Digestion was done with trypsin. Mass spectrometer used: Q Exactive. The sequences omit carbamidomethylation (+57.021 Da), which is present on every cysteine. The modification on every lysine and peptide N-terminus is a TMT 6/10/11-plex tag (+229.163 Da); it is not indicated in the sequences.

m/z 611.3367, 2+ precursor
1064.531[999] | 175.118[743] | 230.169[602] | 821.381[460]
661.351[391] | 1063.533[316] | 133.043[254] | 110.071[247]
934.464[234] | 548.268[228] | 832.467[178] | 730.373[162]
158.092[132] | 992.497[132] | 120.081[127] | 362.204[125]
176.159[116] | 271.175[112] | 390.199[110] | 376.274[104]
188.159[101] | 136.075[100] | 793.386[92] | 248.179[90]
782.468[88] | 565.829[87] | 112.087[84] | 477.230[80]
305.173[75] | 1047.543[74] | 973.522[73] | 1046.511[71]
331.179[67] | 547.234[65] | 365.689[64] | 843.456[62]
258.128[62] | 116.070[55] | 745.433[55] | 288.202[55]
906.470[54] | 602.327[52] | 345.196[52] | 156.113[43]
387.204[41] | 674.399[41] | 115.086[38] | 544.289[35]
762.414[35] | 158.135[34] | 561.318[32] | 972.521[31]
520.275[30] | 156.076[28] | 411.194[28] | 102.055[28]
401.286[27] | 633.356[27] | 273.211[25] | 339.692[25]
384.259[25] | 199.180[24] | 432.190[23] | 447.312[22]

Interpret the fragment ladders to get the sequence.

The precursor at m/z 611.3367, charge 2+, has a neutral mass of 1220.659 Da.

y series (read from the C-terminus; start 19.018, water plus a proton):
y1 175.118: +156.100 = R
y2 288.202: +113.084 = L/I
y3 401.286: +113.084 = L/I
y4 561.318: +160.032 = C(+57.02)
y5 674.399: +113.081 = L/I
y6 745.433: +71.034 = A
y7 832.467: +87.034 = S
Between the last y ion and the whole peptide (MH+): 389.20 = C(+57.02) with the terminal +229.16

Series: b; read from: N-terminus; start: a proton (1.007):
b1 390.199: +389.192 = C(+57.02) with the terminal +229.16
b2 477.230: +87.031 = S
b3 548.268: +71.038 = A
b4 661.351: +113.083 = L/I
b5 821.381: +160.030 = C(+57.02)
b6 934.464: +113.083 = L/I
b7 1047.543: +113.079 = L/I
The whole peptide (MH+ - H2O) lies 156.11 above the last b ion, matching R

This spectrum was matched to CSALCLLR, which has a computed mass of 1220.657 Da. Telling L from I takes more than these masses.

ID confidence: 0.99
Peak labels: 175.12 y1, 230.17 whole tag, 821.38 b5, 661.35 b4, 133.04 immonium C(cam), 934.46 b6, 548.27 b3, 832.47 y7, 158.09 y1-NH3, 362.20 a1, 271.18 y2-NH3, 390.20 b1, 793.39 a5, 112.09 immonium R-NH3, 477.23 b2, 1047.54 b7, 745.43 y6, 288.20 y2, 906.47 a6, 602.33 precursor-H2O^2, 387.20 int. LCL, 674.40 y5, 544.29 y4-NH3, 561.32 y4, 520.28 a3, 401.29 y3, 633.36 a4, 384.26 y3-NH3, 432.19 int. SALC